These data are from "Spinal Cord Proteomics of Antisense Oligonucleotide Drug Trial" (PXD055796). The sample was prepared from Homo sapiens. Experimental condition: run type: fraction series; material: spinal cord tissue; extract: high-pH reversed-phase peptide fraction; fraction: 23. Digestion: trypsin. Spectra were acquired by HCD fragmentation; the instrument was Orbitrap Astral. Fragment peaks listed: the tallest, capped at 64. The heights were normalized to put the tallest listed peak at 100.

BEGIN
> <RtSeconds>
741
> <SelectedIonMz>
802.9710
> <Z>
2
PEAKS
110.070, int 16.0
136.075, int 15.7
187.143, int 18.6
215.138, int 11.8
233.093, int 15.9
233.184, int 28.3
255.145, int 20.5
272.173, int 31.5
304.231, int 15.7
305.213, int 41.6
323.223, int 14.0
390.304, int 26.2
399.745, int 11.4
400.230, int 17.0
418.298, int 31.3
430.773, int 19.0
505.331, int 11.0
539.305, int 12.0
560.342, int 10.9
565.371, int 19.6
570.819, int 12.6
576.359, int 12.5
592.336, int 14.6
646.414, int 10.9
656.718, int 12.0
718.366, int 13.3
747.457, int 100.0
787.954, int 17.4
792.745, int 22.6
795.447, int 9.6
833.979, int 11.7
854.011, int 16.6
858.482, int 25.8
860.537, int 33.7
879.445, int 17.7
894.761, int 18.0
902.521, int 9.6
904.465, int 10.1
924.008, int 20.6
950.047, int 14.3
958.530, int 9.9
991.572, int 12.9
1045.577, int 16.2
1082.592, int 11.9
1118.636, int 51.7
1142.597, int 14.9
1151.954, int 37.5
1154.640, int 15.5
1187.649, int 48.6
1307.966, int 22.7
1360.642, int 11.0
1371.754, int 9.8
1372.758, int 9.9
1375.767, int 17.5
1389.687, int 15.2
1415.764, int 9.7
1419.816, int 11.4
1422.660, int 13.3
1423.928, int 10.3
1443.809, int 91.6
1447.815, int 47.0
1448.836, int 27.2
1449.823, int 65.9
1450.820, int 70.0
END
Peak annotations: y2-17 (255.145); y2 (272.173); whole tag (305.213); a1 (390.304); y3 (400.230); b1 (418.298); b2 (505.331); b4 (747.457); y7 (858.482); b5 (860.537); b6 (991.572); y9-18 (1082.592); y10 (1187.649)
Best candidate: (tmtpro)-ISLEIMTLQPR
Estimated confidence: 0.99
Other contenders: none
Modifications: a TMTpro tag on the N-terminus
Theoretical neutral mass: 1603.9292 Da
Mass error: -1.1 ppm
Source protein: Flotillin-2 (FLOT2, Q14254)
Protein positions: 45-55
Neutral mass: 1603.927 Da